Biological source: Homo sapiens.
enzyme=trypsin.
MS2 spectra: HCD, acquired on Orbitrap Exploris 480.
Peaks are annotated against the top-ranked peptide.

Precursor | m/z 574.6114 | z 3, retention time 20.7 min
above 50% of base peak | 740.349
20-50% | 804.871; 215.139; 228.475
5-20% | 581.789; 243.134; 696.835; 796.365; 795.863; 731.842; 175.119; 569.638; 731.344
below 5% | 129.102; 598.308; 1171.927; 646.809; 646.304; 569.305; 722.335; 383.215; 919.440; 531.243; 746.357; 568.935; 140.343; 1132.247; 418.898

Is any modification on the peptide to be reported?
Negative.

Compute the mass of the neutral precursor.
Mass (neutral) 1720.812 Da, computed as (m/z − 1.00728) × 3.

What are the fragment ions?
175.119: y(1); 383.215: y(3); 598.308: y(5); 919.440: y(8); 581.789: y(10)^2; 646.304: y(11)^2; 696.835: y(12)^2; 740.349: y(13)^2; 804.871: y(14)^2; 243.134: b(2); 731.344: y(13)-H2O^2; 731.842: y(13)-NH3^2; 795.863: y(14)-H2O^2; 796.365: y(14)-NH3^2; 215.139: a(2); 568.935: prec-NH3^3; 646.809: y(11)^2 iso1

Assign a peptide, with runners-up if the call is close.
LESTESRSSFSQHAR 99%